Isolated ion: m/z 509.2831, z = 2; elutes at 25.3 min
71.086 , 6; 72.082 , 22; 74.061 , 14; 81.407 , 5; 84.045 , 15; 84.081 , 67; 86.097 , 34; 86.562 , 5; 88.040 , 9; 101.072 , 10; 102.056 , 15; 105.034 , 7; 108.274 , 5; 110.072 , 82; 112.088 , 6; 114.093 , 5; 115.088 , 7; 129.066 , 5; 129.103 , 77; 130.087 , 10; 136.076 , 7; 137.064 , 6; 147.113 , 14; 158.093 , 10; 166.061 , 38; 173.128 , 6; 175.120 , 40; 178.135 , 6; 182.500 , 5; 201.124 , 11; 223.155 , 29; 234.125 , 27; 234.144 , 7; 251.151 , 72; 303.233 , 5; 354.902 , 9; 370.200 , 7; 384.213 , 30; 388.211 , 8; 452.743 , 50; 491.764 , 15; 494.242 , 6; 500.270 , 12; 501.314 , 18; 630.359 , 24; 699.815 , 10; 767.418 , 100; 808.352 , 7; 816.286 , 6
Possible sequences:
- LHHENIVR (confidence 99%)
Elemental formula: C44H72N16O12
Error: +0.1 ppm
Explained intensity: 57%
Bonds covered: 5 of 7
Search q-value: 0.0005
Neutral mass: 1016.552 Da
Stretches of unproven order: N5-V7
Fragment assignments: y1 at 175.120, y4 at 501.314, y5 at 630.359, y6 at 767.418, y6(2+) at 384.213, y7(2+) at 452.743, b2 at 251.151, b3 at 388.211, y1-NH3 at 158.093, b3-H2O at 370.200, a2 at 223.155, imm. V at 72.082, imm. E-H2O at 84.045, imm. L/I at 86.097, imm. E at 102.056, imm. H at 110.072, imm. R-NH3 at 112.088

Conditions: Species listed for the study: Homo sapiens and Mus musculus. The digestion used trypsin. Acquisition instrument: Q Exactive.